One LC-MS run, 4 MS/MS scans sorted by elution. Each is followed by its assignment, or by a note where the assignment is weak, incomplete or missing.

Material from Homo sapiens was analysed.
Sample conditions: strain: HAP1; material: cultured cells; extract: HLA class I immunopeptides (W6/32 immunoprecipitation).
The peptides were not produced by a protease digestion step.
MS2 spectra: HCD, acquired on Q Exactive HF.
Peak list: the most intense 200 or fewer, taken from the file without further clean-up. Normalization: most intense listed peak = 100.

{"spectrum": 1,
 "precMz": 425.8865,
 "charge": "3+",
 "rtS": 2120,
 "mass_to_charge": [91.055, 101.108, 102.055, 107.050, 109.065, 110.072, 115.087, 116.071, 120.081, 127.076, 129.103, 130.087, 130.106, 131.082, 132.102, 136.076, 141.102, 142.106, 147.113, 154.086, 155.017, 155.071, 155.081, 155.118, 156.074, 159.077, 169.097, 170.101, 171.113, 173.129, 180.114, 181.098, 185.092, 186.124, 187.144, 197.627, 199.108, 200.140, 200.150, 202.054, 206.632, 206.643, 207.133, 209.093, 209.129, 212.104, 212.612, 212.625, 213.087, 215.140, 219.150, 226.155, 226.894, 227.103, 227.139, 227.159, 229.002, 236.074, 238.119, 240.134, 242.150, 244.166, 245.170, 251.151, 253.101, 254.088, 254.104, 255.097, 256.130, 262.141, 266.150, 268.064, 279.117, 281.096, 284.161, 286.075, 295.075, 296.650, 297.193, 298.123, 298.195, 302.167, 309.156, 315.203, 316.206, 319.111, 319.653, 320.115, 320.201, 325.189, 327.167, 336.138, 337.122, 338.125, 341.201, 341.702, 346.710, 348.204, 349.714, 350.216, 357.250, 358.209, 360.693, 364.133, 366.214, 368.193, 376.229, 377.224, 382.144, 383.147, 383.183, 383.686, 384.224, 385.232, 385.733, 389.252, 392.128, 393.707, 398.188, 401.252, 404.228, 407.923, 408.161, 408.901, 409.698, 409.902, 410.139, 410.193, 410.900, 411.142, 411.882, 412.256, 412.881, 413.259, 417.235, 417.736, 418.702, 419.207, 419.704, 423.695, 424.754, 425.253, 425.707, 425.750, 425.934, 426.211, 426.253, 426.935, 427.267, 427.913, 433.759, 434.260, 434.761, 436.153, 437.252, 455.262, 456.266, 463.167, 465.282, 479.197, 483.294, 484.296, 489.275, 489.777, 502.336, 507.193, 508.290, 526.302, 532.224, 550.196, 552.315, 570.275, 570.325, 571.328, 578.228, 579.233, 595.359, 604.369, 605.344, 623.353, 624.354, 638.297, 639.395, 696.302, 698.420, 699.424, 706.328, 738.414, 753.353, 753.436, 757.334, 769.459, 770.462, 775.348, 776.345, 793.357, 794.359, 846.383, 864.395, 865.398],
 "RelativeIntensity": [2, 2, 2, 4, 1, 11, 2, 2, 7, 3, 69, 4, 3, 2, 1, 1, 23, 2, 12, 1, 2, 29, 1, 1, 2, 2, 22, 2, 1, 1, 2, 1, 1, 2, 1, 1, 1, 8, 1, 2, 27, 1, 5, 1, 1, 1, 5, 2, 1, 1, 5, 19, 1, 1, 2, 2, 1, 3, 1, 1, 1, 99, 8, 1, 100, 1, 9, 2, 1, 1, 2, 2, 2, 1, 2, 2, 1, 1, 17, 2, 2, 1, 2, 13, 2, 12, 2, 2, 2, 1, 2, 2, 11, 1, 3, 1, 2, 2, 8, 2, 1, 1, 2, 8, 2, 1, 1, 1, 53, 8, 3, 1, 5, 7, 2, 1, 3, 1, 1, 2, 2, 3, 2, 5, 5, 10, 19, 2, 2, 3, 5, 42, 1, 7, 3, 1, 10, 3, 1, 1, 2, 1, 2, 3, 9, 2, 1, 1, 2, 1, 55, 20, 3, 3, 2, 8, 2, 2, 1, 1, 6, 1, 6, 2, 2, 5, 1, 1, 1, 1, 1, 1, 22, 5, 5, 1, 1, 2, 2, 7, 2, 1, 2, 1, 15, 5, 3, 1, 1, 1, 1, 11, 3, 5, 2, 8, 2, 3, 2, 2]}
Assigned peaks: 507.193 y4 | 578.228 y5 +A | 706.328 y6 +K | 793.357 y7 +S | 129.103 b2²⁺ +KK | 483.294 b4 +EP | 242.150 b4²⁺ | 570.325 b5 +S | 698.420 b6 +K | 349.714 b6²⁺ | 769.459 b7 +A | 385.232 b7²⁺ | 775.348 y7-H2O | 465.282 b4-H2O | 552.315 b5-H2O | 341.201 b6-NH3²⁺ | 376.229 b7-H2O²⁺ | 101.108 a1 | 102.055 Imm-E | 341.702 b6-NH3²⁺ 13C | 350.216 b6²⁺ 13C | 385.733 b7²⁺ 13C | 484.296 b4 13C | 571.328 b5 13C | 579.233 y5 13C | 699.424 b6 13C | 770.462 b7 13C | 776.345 y7-H2O 13C | 794.359 y7 13C
Peptide call: KKEPSKAETEE 70%

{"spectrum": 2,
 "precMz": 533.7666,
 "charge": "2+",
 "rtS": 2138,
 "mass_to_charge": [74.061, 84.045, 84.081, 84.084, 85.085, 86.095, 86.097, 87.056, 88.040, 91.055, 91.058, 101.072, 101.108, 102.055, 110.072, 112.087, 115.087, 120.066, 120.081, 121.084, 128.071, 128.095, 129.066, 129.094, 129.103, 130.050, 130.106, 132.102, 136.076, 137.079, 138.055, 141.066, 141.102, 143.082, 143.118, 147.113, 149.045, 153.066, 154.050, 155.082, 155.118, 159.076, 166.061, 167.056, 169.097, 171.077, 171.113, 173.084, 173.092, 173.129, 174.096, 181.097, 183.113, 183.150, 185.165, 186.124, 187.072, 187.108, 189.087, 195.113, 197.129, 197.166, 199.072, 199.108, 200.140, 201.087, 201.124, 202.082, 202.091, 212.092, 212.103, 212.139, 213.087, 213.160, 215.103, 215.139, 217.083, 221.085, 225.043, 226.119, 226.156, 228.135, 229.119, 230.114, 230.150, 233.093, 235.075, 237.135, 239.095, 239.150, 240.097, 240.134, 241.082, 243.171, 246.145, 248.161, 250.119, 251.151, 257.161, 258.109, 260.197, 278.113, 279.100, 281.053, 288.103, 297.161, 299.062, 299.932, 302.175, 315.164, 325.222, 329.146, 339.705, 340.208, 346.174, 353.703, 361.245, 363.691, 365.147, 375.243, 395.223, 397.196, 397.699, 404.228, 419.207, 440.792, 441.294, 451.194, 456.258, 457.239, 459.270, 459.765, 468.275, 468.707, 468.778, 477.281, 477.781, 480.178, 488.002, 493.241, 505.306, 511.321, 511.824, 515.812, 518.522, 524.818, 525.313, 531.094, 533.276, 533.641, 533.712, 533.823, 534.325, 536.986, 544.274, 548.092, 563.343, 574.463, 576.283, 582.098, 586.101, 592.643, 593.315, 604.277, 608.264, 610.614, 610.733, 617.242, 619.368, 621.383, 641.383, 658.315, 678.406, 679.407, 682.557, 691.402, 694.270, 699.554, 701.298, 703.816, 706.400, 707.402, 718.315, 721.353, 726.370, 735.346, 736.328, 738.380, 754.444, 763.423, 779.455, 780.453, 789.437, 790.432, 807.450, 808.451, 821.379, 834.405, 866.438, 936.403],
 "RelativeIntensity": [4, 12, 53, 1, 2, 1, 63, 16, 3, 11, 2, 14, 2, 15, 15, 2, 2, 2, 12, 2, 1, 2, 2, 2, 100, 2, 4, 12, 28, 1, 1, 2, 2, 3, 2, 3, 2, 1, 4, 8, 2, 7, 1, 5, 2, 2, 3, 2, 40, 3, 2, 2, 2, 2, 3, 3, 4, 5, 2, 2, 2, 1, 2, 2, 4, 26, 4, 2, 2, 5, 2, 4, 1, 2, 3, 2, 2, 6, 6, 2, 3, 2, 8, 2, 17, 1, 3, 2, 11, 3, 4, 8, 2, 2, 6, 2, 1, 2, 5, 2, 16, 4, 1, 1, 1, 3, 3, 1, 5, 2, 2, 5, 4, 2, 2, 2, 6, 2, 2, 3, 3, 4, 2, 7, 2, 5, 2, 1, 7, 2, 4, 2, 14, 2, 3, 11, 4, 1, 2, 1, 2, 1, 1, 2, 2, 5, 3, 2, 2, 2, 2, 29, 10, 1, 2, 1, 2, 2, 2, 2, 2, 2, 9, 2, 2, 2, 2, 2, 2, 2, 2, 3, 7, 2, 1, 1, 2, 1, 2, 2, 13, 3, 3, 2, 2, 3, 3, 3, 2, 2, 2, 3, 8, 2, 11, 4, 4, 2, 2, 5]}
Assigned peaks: 132.102 y1 +L | 246.145 y2 +N | 738.380 y6 | 866.438 y7 +Q | 201.087 b2 +AE | 329.146 b3 +Q | 457.239 b4 +K | 544.274 b5 +S | 658.315 b6 +N | 821.379 b7 +Y | 228.135 y2-H2O | 229.119 y2-NH3 | 721.353 y6-NH3 | 173.092 a2 | 365.147 int SNY | 493.241 int KSNY | 84.045 Imm-E-H2O | 84.081 Imm-K-NH3 | 86.097 Imm-L/I | 87.056 Imm-N | 101.072 Imm-Q | 101.108 Imm-K | 102.055 Imm-E | 136.076 Imm-Y | 85.085 Imm-K-NH3 13C | 137.079 Imm-Y 13C | 174.096 a2 13C | 202.091 b2 13C
Peptide call: AEQKSNYNL 50%

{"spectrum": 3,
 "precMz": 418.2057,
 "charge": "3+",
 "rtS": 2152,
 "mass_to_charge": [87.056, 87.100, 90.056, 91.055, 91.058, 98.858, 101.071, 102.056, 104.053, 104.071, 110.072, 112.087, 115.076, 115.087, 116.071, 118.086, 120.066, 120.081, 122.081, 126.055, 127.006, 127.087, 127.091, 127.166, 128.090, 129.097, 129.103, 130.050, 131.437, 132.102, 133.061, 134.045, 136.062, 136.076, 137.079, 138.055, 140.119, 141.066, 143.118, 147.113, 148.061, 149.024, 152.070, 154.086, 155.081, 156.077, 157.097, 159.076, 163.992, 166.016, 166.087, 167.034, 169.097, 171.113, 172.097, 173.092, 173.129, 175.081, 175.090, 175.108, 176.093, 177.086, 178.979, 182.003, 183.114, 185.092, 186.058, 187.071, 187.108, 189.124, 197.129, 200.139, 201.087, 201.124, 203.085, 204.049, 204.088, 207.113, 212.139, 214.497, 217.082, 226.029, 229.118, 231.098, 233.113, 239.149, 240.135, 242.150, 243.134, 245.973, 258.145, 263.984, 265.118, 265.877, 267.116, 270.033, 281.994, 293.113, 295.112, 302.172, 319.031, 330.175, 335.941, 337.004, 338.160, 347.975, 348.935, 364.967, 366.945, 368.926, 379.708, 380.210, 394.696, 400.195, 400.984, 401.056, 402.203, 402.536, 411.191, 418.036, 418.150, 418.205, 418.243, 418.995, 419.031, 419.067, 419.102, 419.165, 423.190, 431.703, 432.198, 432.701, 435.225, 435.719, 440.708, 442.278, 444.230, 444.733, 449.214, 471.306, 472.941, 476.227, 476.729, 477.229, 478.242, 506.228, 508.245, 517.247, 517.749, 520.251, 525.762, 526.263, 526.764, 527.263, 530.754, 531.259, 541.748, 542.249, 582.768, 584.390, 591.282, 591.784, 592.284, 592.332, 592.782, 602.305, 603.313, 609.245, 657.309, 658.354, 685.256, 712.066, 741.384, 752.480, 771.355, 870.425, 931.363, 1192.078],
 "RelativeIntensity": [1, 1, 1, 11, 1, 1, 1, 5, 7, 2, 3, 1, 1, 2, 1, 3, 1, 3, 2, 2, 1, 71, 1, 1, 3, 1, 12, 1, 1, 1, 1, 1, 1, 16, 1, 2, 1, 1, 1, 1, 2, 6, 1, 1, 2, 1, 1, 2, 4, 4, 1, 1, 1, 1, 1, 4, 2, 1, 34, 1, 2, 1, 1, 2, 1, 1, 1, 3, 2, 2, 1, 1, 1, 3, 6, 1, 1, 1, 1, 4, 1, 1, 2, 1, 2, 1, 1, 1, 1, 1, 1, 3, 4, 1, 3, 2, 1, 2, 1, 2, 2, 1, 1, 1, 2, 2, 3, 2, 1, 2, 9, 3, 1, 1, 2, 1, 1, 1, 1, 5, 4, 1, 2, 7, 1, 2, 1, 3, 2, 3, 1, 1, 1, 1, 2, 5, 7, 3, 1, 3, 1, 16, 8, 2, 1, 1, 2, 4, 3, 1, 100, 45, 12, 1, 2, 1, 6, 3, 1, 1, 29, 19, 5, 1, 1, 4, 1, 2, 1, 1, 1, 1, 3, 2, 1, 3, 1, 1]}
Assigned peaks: no ion series assigned
Peptide call: none found

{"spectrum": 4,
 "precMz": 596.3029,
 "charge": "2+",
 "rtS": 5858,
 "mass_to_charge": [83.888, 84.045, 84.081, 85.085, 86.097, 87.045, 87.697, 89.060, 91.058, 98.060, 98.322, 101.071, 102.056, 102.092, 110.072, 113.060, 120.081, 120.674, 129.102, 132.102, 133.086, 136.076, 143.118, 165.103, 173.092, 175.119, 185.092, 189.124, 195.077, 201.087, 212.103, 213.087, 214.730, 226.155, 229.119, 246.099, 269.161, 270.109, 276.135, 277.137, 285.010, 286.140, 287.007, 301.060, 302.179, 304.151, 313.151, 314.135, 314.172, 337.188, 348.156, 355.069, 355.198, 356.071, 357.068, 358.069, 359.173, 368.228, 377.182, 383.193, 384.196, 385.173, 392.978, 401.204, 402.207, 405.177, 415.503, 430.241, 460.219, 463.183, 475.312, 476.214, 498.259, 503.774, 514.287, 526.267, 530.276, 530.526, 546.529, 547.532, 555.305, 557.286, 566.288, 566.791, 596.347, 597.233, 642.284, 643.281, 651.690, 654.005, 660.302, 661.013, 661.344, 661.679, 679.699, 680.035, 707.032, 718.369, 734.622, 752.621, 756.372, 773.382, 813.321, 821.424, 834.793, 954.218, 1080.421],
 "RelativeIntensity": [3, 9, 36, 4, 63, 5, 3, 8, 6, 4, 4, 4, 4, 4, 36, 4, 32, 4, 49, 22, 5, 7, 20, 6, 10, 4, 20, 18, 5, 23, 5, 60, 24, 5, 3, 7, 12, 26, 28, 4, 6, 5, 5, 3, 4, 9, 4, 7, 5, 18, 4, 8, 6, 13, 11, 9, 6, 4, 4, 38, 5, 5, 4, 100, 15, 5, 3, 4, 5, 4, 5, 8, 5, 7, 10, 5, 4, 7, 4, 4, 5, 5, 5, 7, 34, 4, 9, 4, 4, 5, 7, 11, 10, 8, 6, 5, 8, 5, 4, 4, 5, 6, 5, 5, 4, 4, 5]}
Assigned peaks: 132.102 y1 +I | 189.124 y2 +G | 304.151 y3 +D | 401.204 y4 +P | 514.287 y5 +I | 201.087 b2 +AE | 348.156 b3 +F | 476.214 b4 +Q | 286.140 y3-H2O | 383.193 y4-H2O | 660.302 b6-H2O | 773.382 b7-H2O | 173.092 a2 | 270.109 int PDG | 359.173 int FQT-H2O | 377.182 int FQT | 405.177 int EFQ | 84.045 Imm-E-H2O | 86.097 Imm-L/I | 101.071 Imm-Q | 102.056 Imm-E | 120.081 Imm-F | 384.196 y4-H2O 13C | 402.207 y4 13C
Peptide call: AEFQTTIPDGI 99%
Calculated mass: 1190.5819 Da | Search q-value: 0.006 | Taxon: Homo sapiens